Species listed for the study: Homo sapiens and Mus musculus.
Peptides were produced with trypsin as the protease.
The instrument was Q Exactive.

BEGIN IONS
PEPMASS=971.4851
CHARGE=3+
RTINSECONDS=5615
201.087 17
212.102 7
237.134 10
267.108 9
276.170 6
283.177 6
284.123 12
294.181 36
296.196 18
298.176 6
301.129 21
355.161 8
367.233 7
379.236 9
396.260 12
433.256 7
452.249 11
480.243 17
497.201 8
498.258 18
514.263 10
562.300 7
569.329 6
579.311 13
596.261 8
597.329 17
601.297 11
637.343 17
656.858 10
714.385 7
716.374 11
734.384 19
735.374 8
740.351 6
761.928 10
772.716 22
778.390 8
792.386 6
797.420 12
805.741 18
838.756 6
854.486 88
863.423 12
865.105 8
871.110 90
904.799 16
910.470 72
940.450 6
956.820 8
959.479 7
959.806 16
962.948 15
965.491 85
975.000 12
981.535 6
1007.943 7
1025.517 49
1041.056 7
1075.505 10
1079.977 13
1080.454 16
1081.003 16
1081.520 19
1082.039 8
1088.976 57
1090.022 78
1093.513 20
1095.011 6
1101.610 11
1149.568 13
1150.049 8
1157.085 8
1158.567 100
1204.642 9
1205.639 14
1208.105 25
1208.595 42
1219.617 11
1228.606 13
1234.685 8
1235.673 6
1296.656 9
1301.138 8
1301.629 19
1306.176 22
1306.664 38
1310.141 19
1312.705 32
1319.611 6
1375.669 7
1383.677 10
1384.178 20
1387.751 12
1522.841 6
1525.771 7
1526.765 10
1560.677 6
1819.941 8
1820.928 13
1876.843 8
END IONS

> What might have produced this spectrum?
EATPVVHETEPESGSQPRPAVLSGYFK
Confidence: 0.99
Could also be: -

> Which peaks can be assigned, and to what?
b2 201.087; int(VH) 237.134; int(HE) 267.108; y2-H2O 276.170; b3-H2O 284.123; y2 294.181; int(PVV) 296.196; int(TPV) 298.176; int(PVVH) 433.256; b5-H2O 480.243; int(HETE) 497.201; b5 498.258; y4 514.263; int(PVVHE) 562.300; y10++ 569.329; b6-H2O 579.311; b6 597.329; y5 601.297; y6 714.385; b7-H2O 716.374; b7 734.384; y15++ 797.420; b8 863.423; y24+++ 871.110; y17++ 910.470; parent-H2O+++ 965.491; y18++ 975.000; y9 981.535; y19++ 1025.517; b10-H2O 1075.505; y20-NH3++ 1081.520; y20++ 1090.022; b10 1093.513; y21-H2O++ 1149.568; y21-NH3++ 1150.049; y21++ 1158.567; y22++ 1208.105; b24-H2O++ 1219.617; b24++ 1228.606; y11 1234.685; b25-H2O++ 1301.138; b25-NH3++ 1301.629; y24++ 1306.176; b25++ 1310.141; b12 1319.611; b26++ 1383.677; b26++ 13C 1384.178; y17 1819.941